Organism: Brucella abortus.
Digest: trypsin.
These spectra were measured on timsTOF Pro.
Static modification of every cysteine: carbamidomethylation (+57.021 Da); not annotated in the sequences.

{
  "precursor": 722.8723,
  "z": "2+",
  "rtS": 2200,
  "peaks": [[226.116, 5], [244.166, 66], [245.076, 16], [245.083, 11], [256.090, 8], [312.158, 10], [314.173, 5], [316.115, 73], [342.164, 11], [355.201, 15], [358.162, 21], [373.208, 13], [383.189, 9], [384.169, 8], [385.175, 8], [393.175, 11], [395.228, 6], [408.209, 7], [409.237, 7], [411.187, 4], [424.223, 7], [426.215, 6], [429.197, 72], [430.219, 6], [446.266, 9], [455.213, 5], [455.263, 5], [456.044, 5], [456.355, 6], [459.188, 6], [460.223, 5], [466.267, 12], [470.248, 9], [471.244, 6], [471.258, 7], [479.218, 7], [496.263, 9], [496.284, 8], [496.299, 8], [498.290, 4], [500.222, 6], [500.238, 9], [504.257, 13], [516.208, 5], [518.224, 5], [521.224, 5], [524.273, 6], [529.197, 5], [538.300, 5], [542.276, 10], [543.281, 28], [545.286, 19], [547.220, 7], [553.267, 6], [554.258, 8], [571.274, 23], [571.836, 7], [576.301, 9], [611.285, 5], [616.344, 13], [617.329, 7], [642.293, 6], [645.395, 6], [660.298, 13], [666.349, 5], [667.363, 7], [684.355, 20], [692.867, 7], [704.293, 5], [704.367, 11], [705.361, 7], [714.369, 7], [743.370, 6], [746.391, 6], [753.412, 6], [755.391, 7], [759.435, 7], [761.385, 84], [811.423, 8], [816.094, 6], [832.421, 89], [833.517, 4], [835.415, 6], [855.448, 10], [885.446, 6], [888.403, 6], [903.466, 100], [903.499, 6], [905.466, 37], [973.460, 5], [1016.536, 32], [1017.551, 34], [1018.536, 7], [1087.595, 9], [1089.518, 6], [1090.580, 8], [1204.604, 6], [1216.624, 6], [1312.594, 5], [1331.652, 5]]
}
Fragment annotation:
| m/z | ion |
|---|---|
| 244.166 | y2 |
| 245.076 | DE internal |
| 314.173 | EAL internal |
| 316.115 | DEA internal |
| 355.201 | y3-18 |
| 358.162 | b3 |
| 373.208 | y3 |
| 408.209 | y8-17^2+ |
| 411.187 | b4-18 |
| 429.197 | b4 |
| 504.257 | y4 |
| 524.273 | b5-18 |
| 542.276 | b5 |
| 617.329 | y5 |
| 666.349 | b7-18 |
| 684.355 | b7 |
| 704.367 | y6 |
| 714.369 | p-17^2+ |
| 743.370 | y7-18 |
| 761.385 | y7 |
| 832.421 | y8 |
| 885.446 | y9-18 |
| 903.466 | y9 |
| 1016.536 | y10 |
| 1087.595 | y11 |
| 1216.624 | y12 |
| 1331.652 | y13 |
Match: LDEALAAGSLMEPK (0.99)
Modifications: none
Chemical formula: C62H105N15O22S
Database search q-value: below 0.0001
Protein match: Ribitol dehydrogenase (BruAb2_0912, Q576Y5)
Residues: 199-212
Species: Brucella abortus